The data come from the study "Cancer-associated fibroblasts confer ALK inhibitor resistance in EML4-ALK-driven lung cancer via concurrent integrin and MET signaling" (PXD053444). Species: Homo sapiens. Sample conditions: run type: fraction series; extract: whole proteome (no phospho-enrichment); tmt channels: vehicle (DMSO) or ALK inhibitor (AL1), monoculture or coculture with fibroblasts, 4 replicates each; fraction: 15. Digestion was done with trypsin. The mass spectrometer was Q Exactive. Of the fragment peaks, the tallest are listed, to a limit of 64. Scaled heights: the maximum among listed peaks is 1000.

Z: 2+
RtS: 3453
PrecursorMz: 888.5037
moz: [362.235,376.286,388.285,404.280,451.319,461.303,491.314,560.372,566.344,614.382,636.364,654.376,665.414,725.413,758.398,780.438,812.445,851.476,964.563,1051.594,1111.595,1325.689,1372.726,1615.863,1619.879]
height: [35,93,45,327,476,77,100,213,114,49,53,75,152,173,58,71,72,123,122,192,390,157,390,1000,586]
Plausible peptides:
* [TMTpro]-VSYASLADVDK[TMTpro]	firm
Monoisotopic mass: 1774.9962 Da
Error: -1.9 ppm
Explained intensity: 60%
Bonds covered: 10 of 10
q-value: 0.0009
Observed mass: 1774.993 Da
Order not fixed by the main ion series: none
Peak labels:
451.319	y1
566.344	y2
665.414	y3
780.438	y4
851.476	y5
964.563	y6
1051.594	y7
1372.726	y10
404.280	b1
491.314	b2
654.376	b3
725.413	b4
812.445	b5
1111.595	b8
1325.689	b10
636.364	b3-H2O
376.286	a1